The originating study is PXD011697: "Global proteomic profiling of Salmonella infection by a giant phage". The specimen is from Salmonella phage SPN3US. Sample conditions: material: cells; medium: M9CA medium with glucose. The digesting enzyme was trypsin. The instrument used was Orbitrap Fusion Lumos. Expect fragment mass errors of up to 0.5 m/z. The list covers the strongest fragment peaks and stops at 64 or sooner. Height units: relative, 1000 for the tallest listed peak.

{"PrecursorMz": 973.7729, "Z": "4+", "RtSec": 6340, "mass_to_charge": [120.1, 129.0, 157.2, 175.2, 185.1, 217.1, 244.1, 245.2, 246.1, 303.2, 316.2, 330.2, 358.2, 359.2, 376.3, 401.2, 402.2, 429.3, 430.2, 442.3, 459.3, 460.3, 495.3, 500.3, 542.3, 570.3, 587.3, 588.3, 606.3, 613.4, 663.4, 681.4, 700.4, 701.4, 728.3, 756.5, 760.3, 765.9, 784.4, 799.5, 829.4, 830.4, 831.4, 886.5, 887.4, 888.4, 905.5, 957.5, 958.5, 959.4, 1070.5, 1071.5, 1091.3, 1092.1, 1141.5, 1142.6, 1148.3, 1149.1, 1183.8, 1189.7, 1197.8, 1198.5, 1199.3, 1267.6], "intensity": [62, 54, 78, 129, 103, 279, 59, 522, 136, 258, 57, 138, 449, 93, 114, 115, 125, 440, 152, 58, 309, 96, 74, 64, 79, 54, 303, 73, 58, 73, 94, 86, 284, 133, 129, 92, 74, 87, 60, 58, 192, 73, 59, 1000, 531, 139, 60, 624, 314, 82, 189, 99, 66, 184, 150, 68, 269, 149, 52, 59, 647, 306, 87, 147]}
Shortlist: {"FTNENGNKPPVSLIVGREDNLVPFIAIAGEIQGVGAR": 0.99}
Modifications: none | Elemental formula: C173H279N49O53 | Calculated monoisotopic mass: 3891.0643 Da | Precursor error: -0.5 ppm | Intensity explained: 64% | Cleavages seen: 19 of 36 | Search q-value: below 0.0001 | Measured neutral mass: 3891.062 Da
Peak identities:
157.2: y1-H2O+
175.2: y1+
246.1: y2+
303.2: y3+
402.2: y4+
442.3: y5-NH3+
459.3: y5+
460.3: y5+ iso1
570.3: y6-NH3+
587.3: y6+
606.3: b5+
663.4: b6+
700.4: y7+
701.4: y7+ iso1
728.3: b20+++
756.5: b14++
760.3: b7-NH3+
765.9: b21+++
799.5: y16++
829.4: y8+
830.4: y8+ iso1
886.5: y9+
887.4: y9+ iso1
905.5: b8+
957.5: y10+
958.5: y10+ iso1
1070.5: y11+
1071.5: y11+ iso1
1141.5: y12+ or y22++
1148.3: b21++
1197.8: b22++
1198.5: b11+
1199.3: b11+ iso1
1267.6: b12-H2O+